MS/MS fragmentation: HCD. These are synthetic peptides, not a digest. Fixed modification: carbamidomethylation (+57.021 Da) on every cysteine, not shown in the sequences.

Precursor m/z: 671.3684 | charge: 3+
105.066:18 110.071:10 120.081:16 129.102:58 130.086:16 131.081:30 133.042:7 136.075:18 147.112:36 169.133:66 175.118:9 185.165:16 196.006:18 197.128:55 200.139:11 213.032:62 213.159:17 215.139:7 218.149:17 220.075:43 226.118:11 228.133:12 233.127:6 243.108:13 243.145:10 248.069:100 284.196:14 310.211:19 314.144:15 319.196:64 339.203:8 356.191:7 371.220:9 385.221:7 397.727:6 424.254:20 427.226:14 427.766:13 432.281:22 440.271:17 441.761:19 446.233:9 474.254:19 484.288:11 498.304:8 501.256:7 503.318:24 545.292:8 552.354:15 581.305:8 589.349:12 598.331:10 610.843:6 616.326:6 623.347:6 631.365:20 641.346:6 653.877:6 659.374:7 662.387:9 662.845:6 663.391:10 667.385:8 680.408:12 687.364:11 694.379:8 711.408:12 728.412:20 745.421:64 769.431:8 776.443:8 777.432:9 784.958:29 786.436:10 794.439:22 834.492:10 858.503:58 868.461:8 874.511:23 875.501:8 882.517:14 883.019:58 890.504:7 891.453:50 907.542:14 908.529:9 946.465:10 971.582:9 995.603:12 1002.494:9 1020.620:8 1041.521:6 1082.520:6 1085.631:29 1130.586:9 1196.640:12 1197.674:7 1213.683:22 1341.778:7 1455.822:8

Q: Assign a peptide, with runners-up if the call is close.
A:
  SCPVLNKQNIINQAITAK (0.99)

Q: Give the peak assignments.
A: 129.102 [y1-H2O]; 130.086 [y1-NH3]; 133.042 [imm. C(cam)]; 147.112 [y1]; 200.139 [y2-H2O]; 218.149 [y2]; 220.075 [a2]; 248.069 [b2]; 310.211 [internal PVL]; 314.144 [internal NQA]; 319.196 [y3]; 356.191 [internal QNI]; 424.254 [internal PVLN]; 427.226 [internal INQA]; 432.281 [y4]; 484.288 [internal LNKQ]; 503.318 [y5]; 662.387 [y12-H2O++]; 680.408 [internal PVLNKQ]; 728.412 [y13++]; 745.421 [y7]; 776.443 [y14-NH3++]; 784.958 [y14++]; 834.492 [y15++]; 858.503 [y8]; 874.511 [y16-NH3++]; 883.019 [y16++]; 971.582 [y9]; 1041.521 [b9]; 1085.631 [y10]; 1213.683 [y11]; 1341.778 [y12]; 1455.822 [y13]

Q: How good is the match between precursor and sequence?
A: That is an error of -2.5 ppm, since the calculated m/z is 671.3701.

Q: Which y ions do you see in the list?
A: y1, y2, y3, y4, y5, y7, y8, y9, y10, y11, y12, y13, y14, y15 and y16.